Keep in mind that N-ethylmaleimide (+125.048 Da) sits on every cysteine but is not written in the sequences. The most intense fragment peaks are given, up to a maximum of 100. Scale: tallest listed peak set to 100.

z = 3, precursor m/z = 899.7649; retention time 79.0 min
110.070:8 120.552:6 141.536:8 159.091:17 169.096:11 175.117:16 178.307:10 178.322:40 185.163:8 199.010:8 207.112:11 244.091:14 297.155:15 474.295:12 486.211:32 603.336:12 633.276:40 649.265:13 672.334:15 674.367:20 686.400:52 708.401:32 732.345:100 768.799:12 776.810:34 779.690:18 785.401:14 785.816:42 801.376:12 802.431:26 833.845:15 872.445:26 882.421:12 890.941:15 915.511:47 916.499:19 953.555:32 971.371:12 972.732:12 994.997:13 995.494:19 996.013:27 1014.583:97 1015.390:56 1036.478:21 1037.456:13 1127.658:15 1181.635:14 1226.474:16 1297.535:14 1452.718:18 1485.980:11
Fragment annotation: [(110.07, "immonium H"), (244.09, "b2"), (474.30, "y4"), (603.34, "y5"), (649.27, "b11++"), (674.37, "y6"), (776.81, "b14-H2O++"), (785.40, "y7-NH3"), (785.82, "b14++"), (802.43, "y7"), (833.85, "b15-NH3++"), (915.51, "y8"), (1014.58, "y9"), (1015.39, "b8"), (1127.66, "y10"), (1226.47, "b10"), (1297.54, "b11")]
Matches:
- NECAAHYTPNAGDTIVLQAEDVLK (confidence 0.90)
PTMs: only the fixed ones; Molecular formula: C116H181N31O41S; Precursor mass error: -0.9 ppm; Bond coverage: 11 of 23; Observed mass: 2696.273 Da; Residues whose order the peaks leave open: N1-E2, C3-T8, P9-N10, G12-T14, D21-K24

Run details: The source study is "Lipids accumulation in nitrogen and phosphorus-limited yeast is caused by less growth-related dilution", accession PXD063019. Organisms in this study: Yarrowia lipolytica and Rhodotorula toruloides. Experimental condition: strain: IFO0880; material: cells; method: label-free data-dependent acquisition, Orbitrap Fusion Lumos. The peptides result from digestion with trypsin. Note that fragmentation was by HCD.